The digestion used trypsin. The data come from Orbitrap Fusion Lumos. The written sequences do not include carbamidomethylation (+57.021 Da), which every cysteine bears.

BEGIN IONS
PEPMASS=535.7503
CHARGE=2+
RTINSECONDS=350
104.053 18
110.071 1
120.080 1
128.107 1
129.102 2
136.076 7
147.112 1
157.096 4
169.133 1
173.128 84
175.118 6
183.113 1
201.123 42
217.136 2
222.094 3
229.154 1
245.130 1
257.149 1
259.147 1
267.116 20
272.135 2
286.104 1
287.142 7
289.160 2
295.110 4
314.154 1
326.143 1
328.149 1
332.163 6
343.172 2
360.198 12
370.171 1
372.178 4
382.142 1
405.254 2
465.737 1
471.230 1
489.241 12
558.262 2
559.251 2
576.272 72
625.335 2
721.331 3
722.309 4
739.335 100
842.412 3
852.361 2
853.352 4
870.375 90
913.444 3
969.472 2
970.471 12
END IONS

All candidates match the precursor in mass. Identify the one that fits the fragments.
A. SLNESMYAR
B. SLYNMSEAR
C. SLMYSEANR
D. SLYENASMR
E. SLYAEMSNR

The answer is SLMYSEANR, option C. Number of matched b and y ions: 4 for A, 3 for B, 10 for C, 3 for D and 4 for E.

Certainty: near certain, 99%
Peak labels:
mz,ion
175.118,y1
289.160,y2
360.198,y3
489.241,y4
576.272,y5
739.335,y6
370.171,y6++
870.375,y7
201.123,b2
332.163,b3
272.135,y2-NH3
343.172,y3-NH3
471.230,y4-H2O
558.262,y5-H2O
559.251,y5-NH3
721.331,y6-H2O
722.309,y6-NH3
852.361,y7-H2O
853.352,y7-NH3
183.113,b2-H2O
314.154,b3-H2O
173.128,a2
217.136,int. LM-CO
245.130,int. LM
267.116,int. MY-CO
295.110,int. MY
382.142,int. MYS
104.053,imm. M
136.076,imm. Y